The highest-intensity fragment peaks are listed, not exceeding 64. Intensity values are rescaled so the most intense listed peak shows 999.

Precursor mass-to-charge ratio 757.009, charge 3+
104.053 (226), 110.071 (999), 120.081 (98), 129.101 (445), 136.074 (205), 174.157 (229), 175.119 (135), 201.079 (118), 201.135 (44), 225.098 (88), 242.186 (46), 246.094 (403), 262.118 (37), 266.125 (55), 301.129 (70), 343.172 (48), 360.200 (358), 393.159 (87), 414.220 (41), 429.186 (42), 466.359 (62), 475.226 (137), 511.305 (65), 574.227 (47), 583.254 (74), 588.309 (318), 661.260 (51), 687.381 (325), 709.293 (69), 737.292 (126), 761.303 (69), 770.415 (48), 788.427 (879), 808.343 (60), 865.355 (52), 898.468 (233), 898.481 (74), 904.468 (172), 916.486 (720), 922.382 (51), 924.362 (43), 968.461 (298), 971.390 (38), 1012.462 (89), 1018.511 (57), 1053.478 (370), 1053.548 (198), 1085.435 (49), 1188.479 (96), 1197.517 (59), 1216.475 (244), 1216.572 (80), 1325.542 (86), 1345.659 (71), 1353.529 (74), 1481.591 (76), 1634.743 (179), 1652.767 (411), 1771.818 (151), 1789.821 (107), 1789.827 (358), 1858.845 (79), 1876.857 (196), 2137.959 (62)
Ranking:
  MNFSHGSYEYHQTVLDNAR (very strong)
Modifications: none
Share of listed intensity explained: 74%
Bond coverage: 15 of 18
Measured neutral mass: 2268.005 Da
Stretches of unproven order: G6-S7, E9-Y10, N17-A18
Fragment assignments:
104.053 226 imm. M
110.071 999 imm. H
120.081 98 imm. F
129.101 445 unassigned
136.074 205 imm. Y
174.157 229 unassigned
175.119 135 y1
201.079 118 unassigned
201.135 44 unassigned
225.098 88 internal SH
242.186 46 unassigned
246.094 403 b2
262.118 37 internal NF
266.125 55 internal HQ
301.129 70 internal YH
343.172 48 y3-NH3
360.200 358 y3
393.159 87 b3
414.220 41 unassigned
429.186 42 internal YHQ
466.359 62 unassigned
475.226 137 y4
511.305 65 unassigned
574.227 47 unassigned
583.254 74 unassigned
588.309 318 y5
661.260 51 unassigned
687.381 325 y6
709.293 69 unassigned
737.292 126 unassigned
761.303 69 b7
770.415 48 y7-H2O
788.427 879 y7
808.343 60 unassigned
865.355 52 unassigned
898.468 233 y8-H2O
898.481 74 unassigned
904.468 172 unassigned
916.486 720 y8
922.382 51 unassigned
924.362 43 b8
968.461 298 unassigned
971.390 38 unassigned
1012.462 89 y17++
1018.511 57 unassigned
1053.478 370 unassigned
1053.548 198 y9
1085.435 49 unassigned
1188.479 96 a10
1197.517 59 unassigned
1216.475 244 b10
1216.572 80 unassigned
1325.542 86 a11
1345.659 71 y11
1353.529 74 b11
1481.591 76 b12
1634.743 179 y14-H2O
1652.767 411 y14
1771.818 151 y15-H2O
1789.821 107 unassigned
1789.827 358 y15
1858.845 79 y16-H2O
1876.857 196 y16
2137.959 62 y18

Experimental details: Peptides were produced with trypsin as the protease.